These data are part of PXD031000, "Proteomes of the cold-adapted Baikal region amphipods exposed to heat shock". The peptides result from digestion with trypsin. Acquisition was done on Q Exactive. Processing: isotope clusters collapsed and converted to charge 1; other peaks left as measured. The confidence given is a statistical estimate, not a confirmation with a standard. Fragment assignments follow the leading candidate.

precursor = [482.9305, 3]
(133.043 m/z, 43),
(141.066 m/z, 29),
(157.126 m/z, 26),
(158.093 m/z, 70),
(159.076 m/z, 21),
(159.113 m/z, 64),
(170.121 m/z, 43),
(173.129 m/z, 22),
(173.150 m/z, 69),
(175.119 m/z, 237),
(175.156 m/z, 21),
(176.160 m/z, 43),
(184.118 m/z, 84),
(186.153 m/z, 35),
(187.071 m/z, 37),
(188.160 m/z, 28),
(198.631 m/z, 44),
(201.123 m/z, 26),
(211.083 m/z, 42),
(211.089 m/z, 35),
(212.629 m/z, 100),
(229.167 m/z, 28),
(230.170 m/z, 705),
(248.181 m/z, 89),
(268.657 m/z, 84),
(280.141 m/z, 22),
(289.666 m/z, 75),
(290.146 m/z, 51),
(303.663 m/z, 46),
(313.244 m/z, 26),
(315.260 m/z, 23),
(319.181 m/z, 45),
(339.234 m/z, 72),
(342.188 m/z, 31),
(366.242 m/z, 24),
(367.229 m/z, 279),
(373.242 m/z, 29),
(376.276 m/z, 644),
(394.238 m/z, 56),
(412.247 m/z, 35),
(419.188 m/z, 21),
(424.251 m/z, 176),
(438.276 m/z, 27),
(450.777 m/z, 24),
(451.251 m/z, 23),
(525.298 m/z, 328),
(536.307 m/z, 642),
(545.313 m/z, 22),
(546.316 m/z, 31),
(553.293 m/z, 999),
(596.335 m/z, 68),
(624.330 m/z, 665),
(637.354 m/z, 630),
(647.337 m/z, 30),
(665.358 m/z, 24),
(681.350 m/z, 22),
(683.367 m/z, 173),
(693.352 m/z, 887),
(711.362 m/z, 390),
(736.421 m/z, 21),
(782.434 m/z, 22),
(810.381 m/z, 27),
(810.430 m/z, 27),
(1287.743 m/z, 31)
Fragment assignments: 133.043 (immonium C(cam)); 159.076 (internal GE-CO); 173.129 (internal TV-CO); 184.118 (b1++); 187.071 (internal GE); 201.123 (internal TV); 212.629 (b2++); 230.170 (cleaved tag); 268.657 (y2++); 303.663 (b4-H2O++); 339.234 (a1); 367.229 (b1); 376.276 (y1); 424.251 (b2); 525.298 (a3); 536.307 (y2); 553.293 (b3); 596.335 (a4); 624.330 (b4)
Proposed peptide: [+229.1629]-HGEATVSC[+57.0215]K[+229.1629]
Estimated probability: 95%
Mods: a TMT 6/10/11-plex tag on the N-terminus, carbamidomethylation on C8 and a TMT 6/10/11-plex tag on K9
Chemical formula: C55[13C]8H105N15[15N]2O19S
Calculated monoisotopic mass: 1445.7702 Da
Precursor mass error: -0.4 ppm
Backbone bonds with an ion: 6 of 8
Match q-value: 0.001